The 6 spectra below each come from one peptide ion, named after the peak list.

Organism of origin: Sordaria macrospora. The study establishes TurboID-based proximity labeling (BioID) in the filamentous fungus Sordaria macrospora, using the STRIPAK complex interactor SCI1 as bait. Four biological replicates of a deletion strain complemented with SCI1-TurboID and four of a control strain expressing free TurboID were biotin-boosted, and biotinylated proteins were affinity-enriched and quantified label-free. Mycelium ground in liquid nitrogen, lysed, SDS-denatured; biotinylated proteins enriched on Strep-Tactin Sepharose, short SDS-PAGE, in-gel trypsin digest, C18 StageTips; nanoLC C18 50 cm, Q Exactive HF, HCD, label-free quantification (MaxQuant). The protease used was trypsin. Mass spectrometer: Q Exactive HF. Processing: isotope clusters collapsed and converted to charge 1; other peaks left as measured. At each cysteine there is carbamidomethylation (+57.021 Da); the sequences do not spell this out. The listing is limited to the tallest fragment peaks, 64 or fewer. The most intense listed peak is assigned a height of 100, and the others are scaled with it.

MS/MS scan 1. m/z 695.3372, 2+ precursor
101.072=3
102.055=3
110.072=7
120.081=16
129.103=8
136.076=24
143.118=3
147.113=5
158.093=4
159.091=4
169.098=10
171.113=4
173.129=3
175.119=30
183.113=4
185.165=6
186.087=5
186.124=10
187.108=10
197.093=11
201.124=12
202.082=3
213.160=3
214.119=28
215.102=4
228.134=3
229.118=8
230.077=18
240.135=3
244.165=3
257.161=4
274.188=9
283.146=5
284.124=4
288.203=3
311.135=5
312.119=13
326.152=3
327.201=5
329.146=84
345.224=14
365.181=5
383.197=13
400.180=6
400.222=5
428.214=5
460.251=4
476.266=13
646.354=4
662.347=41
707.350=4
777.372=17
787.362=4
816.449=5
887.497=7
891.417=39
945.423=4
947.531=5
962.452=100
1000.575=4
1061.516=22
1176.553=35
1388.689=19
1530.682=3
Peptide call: VNDVANDWMAVR [very strong, 99%]
Molecular formula: C59H92N18O19S
Monoisotopic mass: 1388.6507 Da
Error: +6.6 ppm
Explained intensity: 71%
Protein match: Threonine synthase (SMACR_08873, A0A8S8ZFR0)
Position in protein: 525-536
Species: Sordaria macrospora
Peak identities: 143.118: int(VA-CO), 158.093: y_1-NH3+, 159.091: imm(W), 171.113: int(VA), 175.119: y_1+, 186.087: int(AN), 186.124: a_2+, 187.108: int(DV-CO), 197.093: b_2-NH3+, 202.082: int(ND-CO), 214.119: b_2+, 215.102: int(DV), 230.077: int(ND), 257.161: y_2-NH3+, 274.188: y_2+, 311.135: b_3-H2O+, 312.119: b_3-NH3+, 329.146: b_3+, 345.224: y_3+, 400.180: int(NDVA), 400.222: a_4+, 428.214: b_4+, 476.266: y_4+, 662.347: y_5+, 777.372: y_6+, 891.417: y_7+, 945.423: y_8-NH3+, 962.452: y_8+, 1061.516: y_9+, 1176.553: y_10+

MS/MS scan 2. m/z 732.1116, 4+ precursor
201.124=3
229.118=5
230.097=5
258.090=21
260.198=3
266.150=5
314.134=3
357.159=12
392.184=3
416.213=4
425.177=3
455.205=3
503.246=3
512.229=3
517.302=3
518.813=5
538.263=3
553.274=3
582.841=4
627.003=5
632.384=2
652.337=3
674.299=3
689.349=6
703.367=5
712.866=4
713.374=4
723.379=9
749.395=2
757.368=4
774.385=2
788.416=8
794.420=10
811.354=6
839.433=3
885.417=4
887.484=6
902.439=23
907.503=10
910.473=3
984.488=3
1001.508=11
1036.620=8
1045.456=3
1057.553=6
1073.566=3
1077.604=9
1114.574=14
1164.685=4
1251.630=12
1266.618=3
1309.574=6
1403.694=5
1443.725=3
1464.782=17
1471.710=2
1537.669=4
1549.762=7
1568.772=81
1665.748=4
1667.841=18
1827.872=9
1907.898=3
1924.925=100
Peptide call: SKEIMNAAGVPCVPGYHGPEQSVEQLK [strong, 90%]
Molecular formula: C126H201N35O41S2
Monoisotopic mass: 2924.4161 Da
Error: +0.4 ppm
Explained intensity: 64%
Protein match: Uncharacterized protein (SMACR_01282, A0A8S8ZXI4)
Position in protein: 167-193
Species: Sordaria macrospora
Peak identities: 201.124: int(VE-CO), 229.118: int(VE), 230.097: int(PC-CO), 258.090: int(PC), 260.198: y_2+, 357.159: int(VPC), 455.205: int(PGYH), 512.229: int(PGYHG), 517.302: y_4+, 674.299: int(PCVPGY), 774.385: b_7+, 885.417: b_9-NH3+, 902.439: b_9+, 984.488: b_10-NH3+, 1001.508: b_10+, 1057.553: y_9+, 1114.574: y_10+, 1251.630: y_11+, 1471.710: y_13+, 1568.772: y_14+, 1667.841: y_15+, 1827.872: y_16+, 1907.898: y_17-NH3+, 1924.925: y_17+

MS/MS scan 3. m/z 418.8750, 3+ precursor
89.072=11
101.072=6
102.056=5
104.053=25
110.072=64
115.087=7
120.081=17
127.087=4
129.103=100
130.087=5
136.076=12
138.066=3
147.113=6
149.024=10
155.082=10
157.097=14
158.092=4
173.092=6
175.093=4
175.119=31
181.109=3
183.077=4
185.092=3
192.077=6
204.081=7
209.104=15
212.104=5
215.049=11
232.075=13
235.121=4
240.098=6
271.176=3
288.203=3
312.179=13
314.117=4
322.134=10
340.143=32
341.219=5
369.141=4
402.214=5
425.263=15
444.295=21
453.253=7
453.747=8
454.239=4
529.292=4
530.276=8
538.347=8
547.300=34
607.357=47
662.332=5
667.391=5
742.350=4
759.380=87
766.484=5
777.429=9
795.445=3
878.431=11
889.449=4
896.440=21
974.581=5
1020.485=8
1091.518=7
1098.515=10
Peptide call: GVMAHPDQPFR [very strong, 99%]
Molecular formula: C55H83N17O15S
Monoisotopic mass: 1253.5975 Da
Error: +4.5 ppm
Explained intensity: 60%
Protein match: TUG ubiquitin-like domain-containing protein (SMACR_04581, A0A8S9A758)
Position in protein: 406-416
Species: Sordaria macrospora
Peak identities: 101.072: imm(Q), 104.053: imm(M), 110.072: imm(H), 120.081: imm(F), 129.103: a_2+, 157.097: b_2+, 158.092: y_1-NH3+, 175.119: y_1+, 181.109: int(AH-CO), 209.104: int(AH), 235.121: int(HP), 340.143: int(MAH), 402.214: y_3-NH3+, 529.292: y_4-H2O+, 530.276: y_4-NH3+, 547.300: y_4+, 662.332: y_5+, 742.350: y_6-NH3+, 759.380: y_6+, 878.431: y_7-H2O+, 896.440: y_7+, 1098.515: y_9+

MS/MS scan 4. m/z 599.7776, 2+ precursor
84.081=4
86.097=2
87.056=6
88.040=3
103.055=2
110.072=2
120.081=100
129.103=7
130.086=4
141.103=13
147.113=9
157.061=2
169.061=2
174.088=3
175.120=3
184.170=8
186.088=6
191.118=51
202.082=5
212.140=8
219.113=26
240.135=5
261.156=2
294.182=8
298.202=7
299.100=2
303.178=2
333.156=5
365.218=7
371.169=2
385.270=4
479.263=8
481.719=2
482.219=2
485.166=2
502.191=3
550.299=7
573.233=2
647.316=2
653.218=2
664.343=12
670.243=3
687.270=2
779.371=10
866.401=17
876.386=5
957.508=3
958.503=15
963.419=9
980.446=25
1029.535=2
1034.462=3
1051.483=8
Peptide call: FANSDNANAFK [very strong, 99%]
Molecular formula: C52H75N15O18
Monoisotopic mass: 1197.5415 Da
Error: -0.7 ppm
Explained intensity: 78%
Protein match: RanBD1 domain-containing protein (SMACR_01879, A0A8S8ZYP0)
Position in protein: 204-214
Species: Sordaria macrospora
Peak identities: 84.081: imm(K-NH3), 87.056: imm(N), 88.040: imm(D), 120.081: imm(F), 129.103: y_1-H2O+, 130.086: y_1-NH3+, 147.113: y_1+, 174.088: int(NS-CO), 186.088: int(AN), 191.118: a_2+, 202.082: int(NS), 219.113: b_2+, 294.182: y_2+, 333.156: b_3+, 365.218: y_3+, 371.169: int(NANA), 479.263: y_4+, 481.719: y_9-H2O++, 482.219: y_9-H2O++ iso1, 550.299: y_5+, 647.316: y_6-NH3+, 664.343: y_6+, 779.371: y_7+, 866.401: y_8+, 963.419: y_9-NH3+, 980.446: y_9+, 1034.462: y_10-NH3+, 1051.483: y_10+

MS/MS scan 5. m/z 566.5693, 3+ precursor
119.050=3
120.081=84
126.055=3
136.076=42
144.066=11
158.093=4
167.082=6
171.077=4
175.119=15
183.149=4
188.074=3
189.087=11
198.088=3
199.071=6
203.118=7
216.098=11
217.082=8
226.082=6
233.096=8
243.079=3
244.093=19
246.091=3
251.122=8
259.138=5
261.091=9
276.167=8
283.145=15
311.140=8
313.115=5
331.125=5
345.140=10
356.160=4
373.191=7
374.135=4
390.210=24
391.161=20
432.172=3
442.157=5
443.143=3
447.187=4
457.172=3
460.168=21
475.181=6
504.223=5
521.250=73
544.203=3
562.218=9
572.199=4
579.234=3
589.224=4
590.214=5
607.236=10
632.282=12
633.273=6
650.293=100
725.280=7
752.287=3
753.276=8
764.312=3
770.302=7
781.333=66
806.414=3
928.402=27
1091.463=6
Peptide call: DTNEFYFMEMNTR [very strong, 99%]
Molecular formula: C73H104N18O25S2
Monoisotopic mass: 1696.6861 Da
Error: -0.0 ppm
Explained intensity: 86%
Protein match: Uncharacterized protein (SMACR_01282, A0A8S8ZXI4)
Position in protein: 331-343
Species: Sordaria macrospora
Peak identities: 120.081: imm(F), 136.076: imm(Y), 158.093: y_1-NH3+, 175.119: y_1+, 189.087: a_2+, 198.088: int(TN-H2O), 199.071: b_2-H2O+, 216.098: int(TN), 217.082: b_2+, 226.082: int(NE-H2O), 233.096: int(ME-CO), 243.079: int(ME-H2O), 244.093: int(NE), 246.091: int(MN), 259.138: y_2-NH3+, 261.091: int(ME), 276.167: y_2+, 283.145: int(FY-CO), 311.140: int(FY), 313.115: b_3-H2O+, 331.125: b_3+, 345.140: int(TNE), 390.210: y_3+, 391.161: int(NEF), 432.172: a_4+, 442.157: b_4-H2O+, 443.143: b_4-NH3+, 460.168: b_4+, 504.223: y_4-NH3+, 521.250: y_4+, 589.224: b_5-H2O+, 590.214: b_5-NH3+, 607.236: b_5+, 632.282: y_5-H2O+, 650.293: y_5+, 752.287: b_6-H2O+, 753.276: b_6-NH3+, 764.312: y_6-NH3+, 770.302: b_6+, 781.333: y_6+, 928.402: y_7+, 1091.463: y_8+

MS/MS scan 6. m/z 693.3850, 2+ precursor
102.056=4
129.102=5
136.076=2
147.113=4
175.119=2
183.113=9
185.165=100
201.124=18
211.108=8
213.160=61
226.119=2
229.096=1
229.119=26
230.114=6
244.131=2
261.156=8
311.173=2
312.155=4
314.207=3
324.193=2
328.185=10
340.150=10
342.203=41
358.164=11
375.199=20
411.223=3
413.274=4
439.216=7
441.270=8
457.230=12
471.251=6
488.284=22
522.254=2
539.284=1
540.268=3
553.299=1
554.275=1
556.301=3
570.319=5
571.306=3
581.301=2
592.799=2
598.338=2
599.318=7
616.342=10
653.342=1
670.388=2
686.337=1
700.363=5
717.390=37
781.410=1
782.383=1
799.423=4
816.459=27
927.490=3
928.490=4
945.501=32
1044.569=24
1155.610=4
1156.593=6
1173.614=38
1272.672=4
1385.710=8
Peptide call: IVEVEVTQLNNK [very strong, 99%]
Molecular formula: C60H104N16O21
Monoisotopic mass: 1384.7562 Da
Error: -0.5 ppm
Explained intensity: 89%
Protein match: Uncharacterized protein (SMACR_01282, A0A8S8ZXI4)
Position in protein: 566-577
Species: Sordaria macrospora
Peak identities: 102.056: imm(E), 129.102: y_1-H2O+, 147.113: y_1+, 183.113: int(VT-H2O), 185.165: a_2+, 201.124: int(VT), 211.108: int(VE-H2O), 213.160: b_2+, 229.096: int(NN), 229.119: int(VE), 230.114: int(TQ), 244.131: y_2-NH3+, 261.156: y_2+, 314.207: a_3+, 324.193: b_3-H2O+, 328.185: int(VEV), 340.150: int(EVE-H2O), 342.203: b_3+, 358.164: int(EVE), 375.199: y_3+, 413.274: a_4+, 441.270: b_4+, 457.230: int(VEVE), 488.284: y_4+, 570.319: b_5+, 599.318: y_5-NH3+, 616.342: y_5+, 700.363: y_6-NH3+, 717.390: y_6+, 816.459: y_7+, 927.490: y_8-H2O+, 945.501: y_8+, 1044.569: y_9+, 1155.610: y_10-H2O+, 1156.593: y_10-NH3+, 1173.614: y_10+, 1272.672: y_11+